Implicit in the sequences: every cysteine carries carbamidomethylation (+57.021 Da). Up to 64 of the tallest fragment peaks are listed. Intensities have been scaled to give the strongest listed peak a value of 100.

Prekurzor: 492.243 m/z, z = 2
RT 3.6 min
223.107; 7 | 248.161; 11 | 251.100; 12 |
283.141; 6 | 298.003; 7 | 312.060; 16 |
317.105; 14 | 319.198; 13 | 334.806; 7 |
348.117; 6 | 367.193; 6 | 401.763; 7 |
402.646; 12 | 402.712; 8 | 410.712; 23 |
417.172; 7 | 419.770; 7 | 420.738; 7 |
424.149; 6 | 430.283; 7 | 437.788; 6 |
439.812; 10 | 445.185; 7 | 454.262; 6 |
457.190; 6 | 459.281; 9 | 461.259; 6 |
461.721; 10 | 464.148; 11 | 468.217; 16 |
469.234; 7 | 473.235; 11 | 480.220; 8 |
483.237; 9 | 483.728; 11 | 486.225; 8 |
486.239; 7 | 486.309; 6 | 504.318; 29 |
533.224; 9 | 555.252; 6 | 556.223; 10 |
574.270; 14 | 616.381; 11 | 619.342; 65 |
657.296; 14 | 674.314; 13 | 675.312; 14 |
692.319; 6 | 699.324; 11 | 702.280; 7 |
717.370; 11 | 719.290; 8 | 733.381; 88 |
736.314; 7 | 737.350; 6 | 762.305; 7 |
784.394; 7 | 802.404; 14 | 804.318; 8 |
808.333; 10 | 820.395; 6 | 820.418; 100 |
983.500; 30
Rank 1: YSNDGKATK
How sure: 99%
PTMs: none; Bond coverage: 6 of 8; Protein match: Outer membrane protein (CCNA_03609, A0A0H3CCM9); Protein's organism: Caulobacter vibrioides; Order not fixed by the main ion series: G5-K6, T8-K9
Explained peaks: 223.107 -> a2, 248.161 -> y2, 251.100 -> b2, 319.198 -> y3, 348.117 -> b3-17, 367.193 -> y7^2, 410.712 -> y8^2, 483.237 -> prec-18^2, 483.728 -> prec-17^2, 486.309 -> y5-18, 504.318 -> y5, 619.342 -> y6, 719.290 -> b7-17, 733.381 -> y7, 736.314 -> b7, 802.404 -> y8-18, 820.418 -> y8

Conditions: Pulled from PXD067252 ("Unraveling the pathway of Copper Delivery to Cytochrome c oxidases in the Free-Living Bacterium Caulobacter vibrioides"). This one is from Caulobacter vibrioides NA1000. Experimental condition: strain: NA1000; material: whole cells. Cleaved with trypsin. Acquired on timsTOF Pro.